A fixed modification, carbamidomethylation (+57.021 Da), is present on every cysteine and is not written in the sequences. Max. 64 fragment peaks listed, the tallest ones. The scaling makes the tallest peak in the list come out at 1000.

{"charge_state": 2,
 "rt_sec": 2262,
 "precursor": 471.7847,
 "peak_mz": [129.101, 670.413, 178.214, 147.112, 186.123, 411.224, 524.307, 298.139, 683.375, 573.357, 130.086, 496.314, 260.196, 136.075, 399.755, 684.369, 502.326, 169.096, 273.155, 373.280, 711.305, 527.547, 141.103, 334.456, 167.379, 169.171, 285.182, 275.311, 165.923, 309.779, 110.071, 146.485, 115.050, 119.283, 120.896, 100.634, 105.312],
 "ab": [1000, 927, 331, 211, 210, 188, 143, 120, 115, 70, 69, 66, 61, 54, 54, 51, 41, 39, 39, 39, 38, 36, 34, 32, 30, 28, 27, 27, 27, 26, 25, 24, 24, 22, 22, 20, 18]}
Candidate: SGKPAELLK, probability 0.99
Mods: none
Elemental formula: C42H75N11O13
Intensity explained: 72%
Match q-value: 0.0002
Protein match: Transketolase (TKT, P29401)
Location: 595-603
Species: Homo sapiens
Neutral mass: 941.555 Da
Residues whose order the peaks leave open: S1-G2
Ion assignments: 129.101 = y1-H2O, 130.086 = y1-NH3, 147.112 = y1, 260.196 = y2, 273.155 = b3, 298.139 = internal PAE, 373.280 = y3, 399.755 = y7++, 411.224 = internal PAEL, 502.326 = y4, 524.307 = internal PAELL, 573.357 = y5, 670.413 = y6, 683.375 = b7

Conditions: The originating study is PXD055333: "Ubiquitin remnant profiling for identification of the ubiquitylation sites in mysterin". Sample from Homo sapiens. The sample: strain: HEK293T; material: cells; genotype: mysterin wild type overexpression; extract: K-ε-GG ubiquitin remnant peptide enrichment. The enzyme used for digestion was trypsin. Instrument used: Orbitrap Fusion Lumos. Fragmentation used: HCD.